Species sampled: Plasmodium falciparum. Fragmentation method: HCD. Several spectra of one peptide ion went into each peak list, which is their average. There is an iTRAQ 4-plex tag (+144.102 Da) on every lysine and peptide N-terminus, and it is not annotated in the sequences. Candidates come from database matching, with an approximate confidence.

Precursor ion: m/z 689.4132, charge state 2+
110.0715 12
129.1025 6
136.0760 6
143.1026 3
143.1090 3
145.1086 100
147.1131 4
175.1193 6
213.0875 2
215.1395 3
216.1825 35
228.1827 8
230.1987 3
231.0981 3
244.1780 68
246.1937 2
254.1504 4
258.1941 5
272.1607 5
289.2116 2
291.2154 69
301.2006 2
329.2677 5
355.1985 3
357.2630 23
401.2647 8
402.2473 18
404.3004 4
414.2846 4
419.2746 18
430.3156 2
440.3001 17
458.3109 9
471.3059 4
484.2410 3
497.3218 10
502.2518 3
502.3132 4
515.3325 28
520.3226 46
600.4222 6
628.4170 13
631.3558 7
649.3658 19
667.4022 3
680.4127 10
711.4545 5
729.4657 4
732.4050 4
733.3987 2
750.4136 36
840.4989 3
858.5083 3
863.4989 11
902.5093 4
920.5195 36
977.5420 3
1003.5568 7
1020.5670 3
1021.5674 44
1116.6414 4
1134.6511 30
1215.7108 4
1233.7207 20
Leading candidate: VITGLTETQK - 0.99
PTMs: only the fixed ones | Chemical formula: C55[13C]6H108N14[15N]2O19 | Calculated monoisotopic mass: 1376.8119 Da | Matched intensity: 86% | Protein match: Merozoite surface protein 1 (MSP1, Q8I0U8) | Organism: Plasmodium falciparum | Order not shown by the fragments: none
Matched peaks:
mz,ion
291.2154,y1
419.2746,y2
520.3226,y3
649.3658,y4
750.4136,y5
863.4989,y6
920.5195,y7
1021.5674,y8
1134.6511,y9
244.1780,b1
357.2630,b2
458.3109,b3
515.3325,b4
628.4170,b5
729.4657,b6
858.5083,b7
401.2647,y2-18
402.2473,y2-17
502.3132,y3-18
631.3558,y4-18
732.4050,y5-18
902.5093,y7-18
1003.5568,y8-18
1116.6414,y9-18
440.3001,b3-18
497.3218,b4-18
711.4545,b6-18
840.4989,b7-18
216.1825,a1
329.2677,a2
430.3156,a3
600.4222,a5
680.4127,prec-18^2
213.0875,int(TE-18)
215.1395,int(IT)
231.0981,int(TE)
254.1504,int(ITG-18)
272.1607,int(ITG)
145.1086,cleaved tag
733.3987,y5-18 13C